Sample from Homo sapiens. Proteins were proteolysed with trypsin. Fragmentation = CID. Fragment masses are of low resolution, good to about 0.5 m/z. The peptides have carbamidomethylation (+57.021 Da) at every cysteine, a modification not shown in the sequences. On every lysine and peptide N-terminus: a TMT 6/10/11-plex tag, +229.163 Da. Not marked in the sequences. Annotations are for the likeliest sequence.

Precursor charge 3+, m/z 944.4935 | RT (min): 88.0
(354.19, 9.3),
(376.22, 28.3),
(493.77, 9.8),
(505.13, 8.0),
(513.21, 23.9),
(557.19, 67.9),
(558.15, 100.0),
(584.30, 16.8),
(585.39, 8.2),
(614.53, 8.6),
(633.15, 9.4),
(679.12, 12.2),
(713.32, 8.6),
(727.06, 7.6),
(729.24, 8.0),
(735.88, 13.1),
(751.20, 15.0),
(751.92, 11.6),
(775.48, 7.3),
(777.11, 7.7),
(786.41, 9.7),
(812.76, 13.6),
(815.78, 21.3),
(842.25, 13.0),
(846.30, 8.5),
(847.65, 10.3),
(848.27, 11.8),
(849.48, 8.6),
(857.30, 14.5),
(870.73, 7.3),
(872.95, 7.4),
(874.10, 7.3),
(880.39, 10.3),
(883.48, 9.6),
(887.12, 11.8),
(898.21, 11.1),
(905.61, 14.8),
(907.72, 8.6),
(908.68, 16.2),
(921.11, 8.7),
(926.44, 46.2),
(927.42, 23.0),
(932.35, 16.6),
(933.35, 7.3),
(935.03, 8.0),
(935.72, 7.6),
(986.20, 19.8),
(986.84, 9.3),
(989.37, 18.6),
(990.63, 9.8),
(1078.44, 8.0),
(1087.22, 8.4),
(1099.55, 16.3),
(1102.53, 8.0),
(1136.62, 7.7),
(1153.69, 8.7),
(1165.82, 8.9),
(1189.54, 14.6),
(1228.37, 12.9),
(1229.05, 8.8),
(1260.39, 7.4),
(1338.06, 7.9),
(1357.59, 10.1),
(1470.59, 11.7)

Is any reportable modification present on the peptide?
Modifications to report: none.

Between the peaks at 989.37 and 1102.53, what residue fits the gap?
The two peaks differ by 113.16; this matches leucine or isoleucine (L/I), residue mass 113.08.

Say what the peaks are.
y1 +K 376.22
y2 +H 513.21
y3 +A 584.30
y4 +E 713.32
y5 +E 842.25
y6 +F 989.37
y7 +L 1102.53
y8 +S 1189.54
y9 +A 1260.39
b4 729.24
b5 +Q 857.30
b7 +EL 1099.55
b9 +EE 1357.59
b10 +L 1470.59
b10 2+ 735.88
b11 2+ +T 786.41
b11-H2O 2+ 777.11
b12-H2O 2+ 812.76
b6 or b15-H2O 2+ 986.20
b8 or b19 2+ 1228.37
y3 isotope 585.39

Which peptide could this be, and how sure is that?
EQLEQELEELTASLFEEAHK
Confidence: firm

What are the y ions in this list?
y1, y2, y3, y4, y5, y6, y7, y8 and y9.

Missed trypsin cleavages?
The peptide contains none.

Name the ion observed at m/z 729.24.
It is b4 at m/z 729.24: the first 4 residues (EQLE), charge 1+.